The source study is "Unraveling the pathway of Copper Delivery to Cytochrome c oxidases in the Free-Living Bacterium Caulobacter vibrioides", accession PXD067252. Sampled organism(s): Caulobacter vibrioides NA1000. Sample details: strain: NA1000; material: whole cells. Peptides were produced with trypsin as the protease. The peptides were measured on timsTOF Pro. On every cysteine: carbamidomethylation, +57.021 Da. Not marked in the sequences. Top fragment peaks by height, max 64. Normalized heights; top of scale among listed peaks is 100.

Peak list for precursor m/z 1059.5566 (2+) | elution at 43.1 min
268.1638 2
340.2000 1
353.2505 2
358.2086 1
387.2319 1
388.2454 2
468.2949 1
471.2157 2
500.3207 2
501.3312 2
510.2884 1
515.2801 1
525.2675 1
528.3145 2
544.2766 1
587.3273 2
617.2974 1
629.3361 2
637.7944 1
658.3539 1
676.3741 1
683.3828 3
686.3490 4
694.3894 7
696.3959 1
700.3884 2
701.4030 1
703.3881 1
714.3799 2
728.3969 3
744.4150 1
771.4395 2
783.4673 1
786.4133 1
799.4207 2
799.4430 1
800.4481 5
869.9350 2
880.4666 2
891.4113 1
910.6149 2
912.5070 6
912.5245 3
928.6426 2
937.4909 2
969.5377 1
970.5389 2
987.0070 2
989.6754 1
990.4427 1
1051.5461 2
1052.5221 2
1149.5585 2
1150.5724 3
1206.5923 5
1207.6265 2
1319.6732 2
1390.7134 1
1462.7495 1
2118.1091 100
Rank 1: LGPIFEAAIGPDGWPEHLAK (99%)
Modifications: none
Molecular formula: C100H148N24O27
Theoretical neutral mass: 2117.0946 Da
Precursor mass error: +1.9 ppm
Share of listed intensity explained: 66%
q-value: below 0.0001
Measured neutral mass: 2117.099 Da
Annotation: 468.29 (y4) | 694.39 (y6 +PE) | 880.47 (y7 +W) | 937.49 (y8 +G) | 1052.52 (y9 +D) | 1149.56 (y10 +P) | 1206.59 (y11 +G) | 1319.67 (y12 +I) | 1390.71 (y13 +A) | 268.16 (b3 +LGP) | 528.31 (b5 +IF) | 728.40 (b7 +EA) | 799.44 (b8 +A) | 912.52 (b9 +I) | 969.54 (b10 +G) | 676.37 (y6-H2O) | 500.32 (a5) | 771.44 (a8) | 2118.11 (precursor)